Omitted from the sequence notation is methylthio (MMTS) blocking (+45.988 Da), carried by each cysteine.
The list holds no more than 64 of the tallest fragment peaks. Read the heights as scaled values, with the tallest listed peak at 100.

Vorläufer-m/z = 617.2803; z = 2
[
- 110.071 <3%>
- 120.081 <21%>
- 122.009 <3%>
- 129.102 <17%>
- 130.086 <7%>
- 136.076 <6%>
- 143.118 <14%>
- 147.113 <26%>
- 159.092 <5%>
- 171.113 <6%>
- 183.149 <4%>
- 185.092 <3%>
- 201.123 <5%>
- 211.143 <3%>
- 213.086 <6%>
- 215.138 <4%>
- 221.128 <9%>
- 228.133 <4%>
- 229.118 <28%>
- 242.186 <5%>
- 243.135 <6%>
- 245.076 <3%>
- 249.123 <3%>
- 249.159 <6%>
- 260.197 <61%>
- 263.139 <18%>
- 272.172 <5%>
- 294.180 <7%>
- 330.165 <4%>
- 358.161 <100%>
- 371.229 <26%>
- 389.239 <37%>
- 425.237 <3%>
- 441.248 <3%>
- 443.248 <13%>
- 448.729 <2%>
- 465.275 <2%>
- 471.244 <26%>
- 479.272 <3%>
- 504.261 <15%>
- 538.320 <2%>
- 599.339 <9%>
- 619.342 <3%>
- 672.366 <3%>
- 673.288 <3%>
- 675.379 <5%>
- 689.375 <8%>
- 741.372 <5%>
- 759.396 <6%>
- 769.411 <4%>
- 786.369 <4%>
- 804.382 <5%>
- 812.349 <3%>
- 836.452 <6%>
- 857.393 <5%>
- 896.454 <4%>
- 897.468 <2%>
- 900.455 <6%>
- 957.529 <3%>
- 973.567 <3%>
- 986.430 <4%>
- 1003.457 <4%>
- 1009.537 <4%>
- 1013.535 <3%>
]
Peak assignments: 120.081 (F immonium), 129.102 (y1-18), 130.086 (y1-17), 147.113 (y1), 159.092 (W immonium), 213.086 (b2-18), 294.180 (y2), 441.248 (y3), 741.372 (y5), 986.430 (y7-17), 1003.457 (y7)
Proposed peptides:
#1 ETCLNWFFK: 90%
Modifications: only the fixed ones
Elemental formula: C58H80N12O14S2
Matched intensity: 17%
Backbone bonds with an ion: 5 of 8
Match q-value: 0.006
Observed mass: 1232.546 Da
Stretches of unproven order: E1-T2, C3-L4, N5-W6
Another precursor seems to contribute: GLESIINIIHSSLAEPR [z=3] - 171.113 (b2), 272.172 (y2), 672.366 (y6), 759.396 (y7), 896.454 (y8), 1009.537 (y9)

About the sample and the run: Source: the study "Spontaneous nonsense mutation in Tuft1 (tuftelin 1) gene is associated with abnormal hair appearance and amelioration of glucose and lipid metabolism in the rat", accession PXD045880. Organism: Rattus norvegicus. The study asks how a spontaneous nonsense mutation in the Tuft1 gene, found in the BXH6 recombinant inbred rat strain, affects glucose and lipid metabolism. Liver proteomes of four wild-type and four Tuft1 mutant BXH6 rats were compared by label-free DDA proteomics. Conditions of this sample: strain: BXH6 recombinant inbred; material: liver; genotype: Tuft1 nonsense mutant. The digestion used trypsin. MS instrument: Orbitrap Exploris 480 | fragmentation: HCD.